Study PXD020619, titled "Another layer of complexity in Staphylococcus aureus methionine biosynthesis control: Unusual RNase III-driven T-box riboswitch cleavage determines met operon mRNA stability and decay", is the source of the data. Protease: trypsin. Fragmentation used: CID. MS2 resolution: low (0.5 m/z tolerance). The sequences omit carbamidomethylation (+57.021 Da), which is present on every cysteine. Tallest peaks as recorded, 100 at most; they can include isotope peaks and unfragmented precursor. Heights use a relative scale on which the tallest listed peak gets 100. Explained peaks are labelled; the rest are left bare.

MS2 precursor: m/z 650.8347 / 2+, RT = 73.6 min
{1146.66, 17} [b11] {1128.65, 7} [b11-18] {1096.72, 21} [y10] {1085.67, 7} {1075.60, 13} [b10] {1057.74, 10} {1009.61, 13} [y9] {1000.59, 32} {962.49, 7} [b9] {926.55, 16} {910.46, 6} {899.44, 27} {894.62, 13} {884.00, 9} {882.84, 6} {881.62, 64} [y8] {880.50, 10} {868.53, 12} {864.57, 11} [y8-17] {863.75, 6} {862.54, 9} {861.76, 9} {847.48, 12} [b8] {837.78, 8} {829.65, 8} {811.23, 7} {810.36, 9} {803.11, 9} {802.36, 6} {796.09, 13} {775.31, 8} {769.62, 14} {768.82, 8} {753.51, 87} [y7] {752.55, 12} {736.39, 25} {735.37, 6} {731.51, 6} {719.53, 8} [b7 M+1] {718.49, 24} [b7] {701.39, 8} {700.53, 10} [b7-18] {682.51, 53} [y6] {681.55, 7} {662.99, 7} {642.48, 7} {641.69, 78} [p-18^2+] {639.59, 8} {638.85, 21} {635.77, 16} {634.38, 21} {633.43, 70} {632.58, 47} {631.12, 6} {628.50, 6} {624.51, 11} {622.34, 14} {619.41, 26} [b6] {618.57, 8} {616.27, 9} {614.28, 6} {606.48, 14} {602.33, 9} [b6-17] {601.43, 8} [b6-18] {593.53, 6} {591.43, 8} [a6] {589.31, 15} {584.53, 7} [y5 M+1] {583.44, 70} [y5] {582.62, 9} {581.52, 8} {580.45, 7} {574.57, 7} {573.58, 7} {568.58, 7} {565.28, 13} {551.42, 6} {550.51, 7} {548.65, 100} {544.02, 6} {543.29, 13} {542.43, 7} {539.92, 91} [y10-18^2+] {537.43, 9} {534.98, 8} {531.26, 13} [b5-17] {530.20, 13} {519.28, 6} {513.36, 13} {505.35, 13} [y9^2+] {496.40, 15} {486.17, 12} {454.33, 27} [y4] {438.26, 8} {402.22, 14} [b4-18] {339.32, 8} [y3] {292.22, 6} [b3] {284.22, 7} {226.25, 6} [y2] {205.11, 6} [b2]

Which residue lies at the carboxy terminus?
Lysine [K].

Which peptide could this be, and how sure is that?
1) GFSQQAVEDLAK(+8.01) (confidence 99%)